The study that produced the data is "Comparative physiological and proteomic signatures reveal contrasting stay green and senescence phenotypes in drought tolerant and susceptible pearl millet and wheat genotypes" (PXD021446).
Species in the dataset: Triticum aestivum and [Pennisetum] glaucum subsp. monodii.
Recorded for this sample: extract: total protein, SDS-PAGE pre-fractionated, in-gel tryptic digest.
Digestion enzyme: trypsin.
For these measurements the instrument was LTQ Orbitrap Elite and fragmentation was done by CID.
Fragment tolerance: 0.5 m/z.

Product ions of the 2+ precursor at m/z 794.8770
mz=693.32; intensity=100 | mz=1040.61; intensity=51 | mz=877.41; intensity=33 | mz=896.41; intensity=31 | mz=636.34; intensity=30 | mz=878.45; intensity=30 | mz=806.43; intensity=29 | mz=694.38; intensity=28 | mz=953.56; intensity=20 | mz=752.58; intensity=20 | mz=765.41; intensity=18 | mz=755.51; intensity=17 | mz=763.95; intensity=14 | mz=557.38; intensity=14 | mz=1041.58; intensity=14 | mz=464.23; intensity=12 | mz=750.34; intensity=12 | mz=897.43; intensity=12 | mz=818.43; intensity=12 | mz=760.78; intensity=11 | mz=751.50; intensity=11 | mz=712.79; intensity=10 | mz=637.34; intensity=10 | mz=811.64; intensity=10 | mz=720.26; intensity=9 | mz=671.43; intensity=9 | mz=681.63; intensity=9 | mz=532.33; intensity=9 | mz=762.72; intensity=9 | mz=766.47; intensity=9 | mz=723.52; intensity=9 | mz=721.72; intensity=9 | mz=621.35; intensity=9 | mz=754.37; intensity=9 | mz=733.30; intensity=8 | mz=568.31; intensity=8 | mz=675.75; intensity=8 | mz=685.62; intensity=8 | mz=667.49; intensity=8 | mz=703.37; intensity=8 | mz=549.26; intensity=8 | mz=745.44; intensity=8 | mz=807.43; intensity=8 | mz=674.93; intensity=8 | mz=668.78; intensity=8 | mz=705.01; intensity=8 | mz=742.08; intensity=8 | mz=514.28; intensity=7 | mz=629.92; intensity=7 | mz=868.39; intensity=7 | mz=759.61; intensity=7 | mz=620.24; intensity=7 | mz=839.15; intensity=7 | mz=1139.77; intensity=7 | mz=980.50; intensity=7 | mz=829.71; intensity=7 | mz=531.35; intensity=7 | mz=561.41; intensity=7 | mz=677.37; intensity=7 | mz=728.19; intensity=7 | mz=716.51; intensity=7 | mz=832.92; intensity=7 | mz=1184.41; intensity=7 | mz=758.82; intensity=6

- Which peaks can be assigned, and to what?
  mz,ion
693.32,y7
1040.61,y10
877.41,y9
896.41,b8
636.34,y6
806.43,y8
953.56,b9
765.41,b7-H2O
1041.58,y10 13C
464.23,y4
897.43,b8 13C
637.34,y6 13C
532.33,b5-NH3
766.47,b7-H2O 13C
549.26,b5
807.43,y8 13C
531.35,b5-H2O

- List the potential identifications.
  GYTQVYAIGGDGTMR
Reliability: confident

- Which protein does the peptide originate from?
  ATP-dependent 6-phosphofructokinase (PFK, A0A9R1JHB1, Triticum aestivum), residues 193 to 207.